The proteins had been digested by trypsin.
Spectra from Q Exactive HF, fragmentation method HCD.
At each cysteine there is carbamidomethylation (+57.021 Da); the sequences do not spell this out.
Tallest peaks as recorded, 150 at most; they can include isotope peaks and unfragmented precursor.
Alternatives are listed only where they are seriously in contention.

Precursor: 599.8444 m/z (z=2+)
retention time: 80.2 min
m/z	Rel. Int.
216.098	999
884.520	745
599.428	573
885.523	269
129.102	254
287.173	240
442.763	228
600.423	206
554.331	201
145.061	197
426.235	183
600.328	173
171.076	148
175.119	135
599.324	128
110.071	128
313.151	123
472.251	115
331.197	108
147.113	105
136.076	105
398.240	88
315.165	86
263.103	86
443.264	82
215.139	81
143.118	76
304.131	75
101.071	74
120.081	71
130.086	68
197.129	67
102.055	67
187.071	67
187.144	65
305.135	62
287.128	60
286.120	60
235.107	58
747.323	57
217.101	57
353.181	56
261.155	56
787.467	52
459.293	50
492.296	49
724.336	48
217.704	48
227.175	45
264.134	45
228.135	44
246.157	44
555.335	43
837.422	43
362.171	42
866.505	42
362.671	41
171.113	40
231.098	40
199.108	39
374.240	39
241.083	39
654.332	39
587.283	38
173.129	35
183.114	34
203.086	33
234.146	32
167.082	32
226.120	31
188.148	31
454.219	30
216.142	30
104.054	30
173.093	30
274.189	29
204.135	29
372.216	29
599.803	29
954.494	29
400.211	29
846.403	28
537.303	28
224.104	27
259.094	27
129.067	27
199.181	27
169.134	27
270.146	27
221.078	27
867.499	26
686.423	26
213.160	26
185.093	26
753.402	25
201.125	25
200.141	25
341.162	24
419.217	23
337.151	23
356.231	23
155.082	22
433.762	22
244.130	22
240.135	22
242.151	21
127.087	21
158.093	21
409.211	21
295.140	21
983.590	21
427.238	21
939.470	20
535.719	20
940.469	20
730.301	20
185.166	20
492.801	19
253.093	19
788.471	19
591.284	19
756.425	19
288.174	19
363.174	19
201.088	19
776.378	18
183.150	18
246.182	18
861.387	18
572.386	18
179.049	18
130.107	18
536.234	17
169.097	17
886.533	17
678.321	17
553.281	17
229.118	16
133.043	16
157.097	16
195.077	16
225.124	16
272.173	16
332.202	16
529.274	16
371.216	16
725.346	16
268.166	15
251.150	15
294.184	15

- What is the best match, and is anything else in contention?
  SGAVPTNLKPSK (almost certain)

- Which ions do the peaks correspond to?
  101.071 GA-CO internal | 129.067 GA internal | 129.102 y1-H2O | 130.086 y1-NH3 | 130.107 y1-H2O 13C | 143.118 AV-CO internal | 145.061 b2 | 147.113 y1 | 157.097 PS-CO internal | 167.082 PS-H2O internal | 169.134 VP-CO internal | 171.113 AV internal | 185.093 PS internal | 197.129 VP internal | 199.108 PT internal | 200.141 NL-CO internal | 216.098 b3 | 217.101 b3 13C | 228.135 NL internal | 234.146 y2 | 268.166 AVP internal | 287.173 a4 | 288.174 a4 13C | 295.140 PTN-H2O internal | 313.151 PTN internal | 315.165 b4 | 331.197 y3 | 332.202 y3 13C | 356.231 NLK internal | 426.235 b9-NH3(2+) | 433.762 y8-H2O(2+) | 442.763 y8(2+) | 443.264 y8(2+) 13C | 459.293 y4 | 492.296 y9(2+) | 492.801 y9(2+) 13C | 554.331 PTNLK internal | 555.335 PTNLK internal 13C | 686.423 y6 | 787.467 y7 | 788.471 y7 13C | 866.505 y8-H2O | 884.520 y8 | 885.523 y8 13C | 886.533 y8 13C2 | 983.590 y9

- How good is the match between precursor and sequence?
  The deviation from the calculated m/z of 599.8431 is +2.1 ppm.

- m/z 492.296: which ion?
  m/z 492.296 is labelled y9(2+), which refers to the last 9 residues (VPTNLKPSK), charge 2+.

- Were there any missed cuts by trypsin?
  Zero.

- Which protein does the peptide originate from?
  Microtubule-associated protein 1A (MAP1A, P78559), residues 301 to 312.